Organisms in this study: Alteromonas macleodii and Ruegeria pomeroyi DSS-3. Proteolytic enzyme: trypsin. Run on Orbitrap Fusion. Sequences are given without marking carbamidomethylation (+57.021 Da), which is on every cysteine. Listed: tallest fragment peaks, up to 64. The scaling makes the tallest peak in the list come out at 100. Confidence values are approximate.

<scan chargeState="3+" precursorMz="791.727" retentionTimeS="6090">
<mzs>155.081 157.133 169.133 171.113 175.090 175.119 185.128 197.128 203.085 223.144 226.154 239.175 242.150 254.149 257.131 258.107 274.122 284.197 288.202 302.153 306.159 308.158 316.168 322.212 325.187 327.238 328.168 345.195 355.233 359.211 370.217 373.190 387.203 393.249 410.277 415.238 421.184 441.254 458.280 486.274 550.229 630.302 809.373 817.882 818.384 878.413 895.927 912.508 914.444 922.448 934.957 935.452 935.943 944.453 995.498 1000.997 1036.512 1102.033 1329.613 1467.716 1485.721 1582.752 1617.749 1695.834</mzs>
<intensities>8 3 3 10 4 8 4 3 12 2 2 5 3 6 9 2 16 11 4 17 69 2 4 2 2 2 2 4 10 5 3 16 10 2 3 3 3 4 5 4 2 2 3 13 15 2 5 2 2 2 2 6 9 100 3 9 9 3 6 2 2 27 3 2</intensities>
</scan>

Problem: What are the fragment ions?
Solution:
m/z 155.081: int PG
m/z 157.133: int AL-CO
m/z 169.133: int VP-CO
m/z 171.113: b2
m/z 175.090: int AM-CO
m/z 175.119: y1
m/z 185.128: int AL
m/z 197.128: int VP
m/z 203.085: int AM
m/z 254.149: int PGV
m/z 274.122: int AMA
m/z 302.153: b3
m/z 306.159: y2
m/z 316.168: int MAL
m/z 325.187: int PVQ
m/z 345.195: a4
m/z 373.190: b4
m/z 387.203: int AMAL
m/z 421.184: y3
m/z 458.280: a5
m/z 486.274: b5
m/z 550.229: y4
m/z 809.373: y13-NH3 2+
m/z 817.882: y13 2+
m/z 818.384: y13 2+ isotope
m/z 895.927: y15 2+
m/z 935.452: y16-H2O 2+
m/z 935.943: y16-NH3 2+
m/z 944.453: y16 2+
m/z 1000.997: y17 2+
m/z 1036.512: y18 2+
m/z 1102.033: y19 2+

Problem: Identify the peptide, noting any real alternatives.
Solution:
- VAMALPGVPVQTTWSREEDMR [0.99]

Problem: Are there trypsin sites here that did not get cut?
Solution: n = 1; after R16.

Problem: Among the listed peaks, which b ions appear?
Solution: b2, b3, b4 and b5.

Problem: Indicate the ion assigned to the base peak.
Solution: At m/z 944.453: y16 2+, corresponding to the last 16 residues (PGVPVQTTWSREEDMR), charge 2+.

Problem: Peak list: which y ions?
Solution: y1, y2, y3, y4, y13, y15, y16, y17, y18 and y19.